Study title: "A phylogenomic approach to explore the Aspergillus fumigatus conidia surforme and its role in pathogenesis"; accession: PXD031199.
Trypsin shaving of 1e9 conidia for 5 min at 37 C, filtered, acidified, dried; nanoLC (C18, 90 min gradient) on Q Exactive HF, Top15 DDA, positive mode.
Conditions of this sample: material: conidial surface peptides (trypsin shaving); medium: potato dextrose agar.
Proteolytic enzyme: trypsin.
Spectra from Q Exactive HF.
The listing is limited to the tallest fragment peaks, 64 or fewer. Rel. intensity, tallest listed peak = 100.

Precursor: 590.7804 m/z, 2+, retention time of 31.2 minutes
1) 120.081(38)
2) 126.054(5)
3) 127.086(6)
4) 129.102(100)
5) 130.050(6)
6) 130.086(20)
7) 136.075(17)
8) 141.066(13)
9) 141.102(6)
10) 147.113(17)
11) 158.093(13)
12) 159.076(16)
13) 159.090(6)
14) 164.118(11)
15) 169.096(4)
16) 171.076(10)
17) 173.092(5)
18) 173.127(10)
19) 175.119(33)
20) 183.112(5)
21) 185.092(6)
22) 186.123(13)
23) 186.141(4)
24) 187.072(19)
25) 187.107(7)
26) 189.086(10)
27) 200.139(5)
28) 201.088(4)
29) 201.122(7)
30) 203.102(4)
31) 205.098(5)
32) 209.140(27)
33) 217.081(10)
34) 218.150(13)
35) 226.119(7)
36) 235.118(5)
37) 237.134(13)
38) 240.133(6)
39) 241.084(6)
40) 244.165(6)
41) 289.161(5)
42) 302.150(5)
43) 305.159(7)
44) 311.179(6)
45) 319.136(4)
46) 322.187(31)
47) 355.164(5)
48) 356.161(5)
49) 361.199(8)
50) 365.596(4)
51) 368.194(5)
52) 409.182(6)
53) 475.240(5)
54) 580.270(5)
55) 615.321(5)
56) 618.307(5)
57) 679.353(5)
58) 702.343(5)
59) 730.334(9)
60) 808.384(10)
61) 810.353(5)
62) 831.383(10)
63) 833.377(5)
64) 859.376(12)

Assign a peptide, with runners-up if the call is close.
SEREVEEFR (almost certain)

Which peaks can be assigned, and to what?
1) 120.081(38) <imm. F>
2) 126.054(5) <unassigned>
3) 127.086(6) <unassigned>
4) 129.102(100) <unassigned>
5) 130.050(6) <unassigned>
6) 130.086(20) <unassigned>
7) 136.075(17) <unassigned>
8) 141.066(13) <unassigned>
9) 141.102(6) <unassigned>
10) 147.113(17) <unassigned>
11) 158.093(13) <y1-NH3>
12) 159.076(16) <unassigned>
13) 159.090(6) <unassigned>
14) 164.118(11) <unassigned>
15) 169.096(4) <unassigned>
16) 171.076(10) <unassigned>
17) 173.092(5) <unassigned>
18) 173.127(10) <unassigned>
19) 175.119(33) <y1>
20) 183.112(5) <unassigned>
21) 185.092(6) <unassigned>
22) 186.123(13) <unassigned>
23) 186.141(4) <unassigned>
24) 187.072(19) <unassigned>
25) 187.107(7) <unassigned>
26) 189.086(10) <a2>
27) 200.139(5) <unassigned>
28) 201.088(4) <unassigned>
29) 201.122(7) <unassigned>
30) 203.102(4) <unassigned>
31) 205.098(5) <unassigned>
32) 209.140(27) <unassigned>
33) 217.081(10) <b2>
34) 218.150(13) <unassigned>
35) 226.119(7) <unassigned>
36) 235.118(5) <unassigned>
37) 237.134(13) <unassigned>
38) 240.133(6) <unassigned>
39) 241.084(6) <unassigned>
40) 244.165(6) <unassigned>
41) 289.161(5) <unassigned>
42) 302.150(5) <unassigned>
43) 305.159(7) <y2-NH3>
44) 311.179(6) <unassigned>
45) 319.136(4) <unassigned>
46) 322.187(31) <y2>
47) 355.164(5) <unassigned>
48) 356.161(5) <b3-NH3>
49) 361.199(8) <unassigned>
50) 365.596(4) <unassigned>
51) 368.194(5) <unassigned>
52) 409.182(6) <unassigned>
53) 475.240(5) <unassigned>
54) 580.270(5) <y4>
55) 615.321(5) <unassigned>
56) 618.307(5) <unassigned>
57) 679.353(5) <unassigned>
58) 702.343(5) <a6>
59) 730.334(9) <b6>
60) 808.384(10) <y6>
61) 810.353(5) <unassigned>
62) 831.383(10) <a7>
63) 833.377(5) <unassigned>
64) 859.376(12) <b7>